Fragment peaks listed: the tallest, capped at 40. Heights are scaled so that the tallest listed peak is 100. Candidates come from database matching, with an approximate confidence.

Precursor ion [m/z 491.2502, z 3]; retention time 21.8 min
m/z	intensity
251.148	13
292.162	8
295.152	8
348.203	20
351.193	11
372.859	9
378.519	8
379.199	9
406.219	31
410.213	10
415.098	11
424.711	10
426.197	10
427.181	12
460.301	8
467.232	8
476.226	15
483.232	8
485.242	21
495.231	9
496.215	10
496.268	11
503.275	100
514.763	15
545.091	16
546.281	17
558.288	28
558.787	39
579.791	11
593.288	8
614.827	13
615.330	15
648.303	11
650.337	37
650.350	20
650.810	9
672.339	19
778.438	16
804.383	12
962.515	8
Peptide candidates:
  QDLSSYKFPHLH: confident
Modifications: none
Share of listed intensity explained: 60%
Bonds covered: 8 of 11
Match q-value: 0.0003
Organism: Mus musculus
Ions assigned: 251.148 [y2-18] | 348.203 [int(PHL)] | 379.199 [int(SYK)] | 406.219 [y3] | 426.197 [b4-18] | 427.181 [b4-17] | 476.226 [b8-18^2+] | 485.242 [b8^2+] | 503.275 [y4] | 514.763 [y8^2+] | 558.288 [y9^2+] | 593.288 [b10-18^2+] | 614.827 [y10^2+] | 615.330 [y10^2+ isotope] | 650.337 [y5] | 672.339 [y11^2+] | 778.438 [y6] | 804.383 [b7-18]

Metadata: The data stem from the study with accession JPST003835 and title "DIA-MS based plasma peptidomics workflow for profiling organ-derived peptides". Sample from Mus musculus. Experimental condition: material: kidney; extract: endogenous peptide extract. The peptides were measured without protease digestion. The instrument in this experiment was timsTOF HT.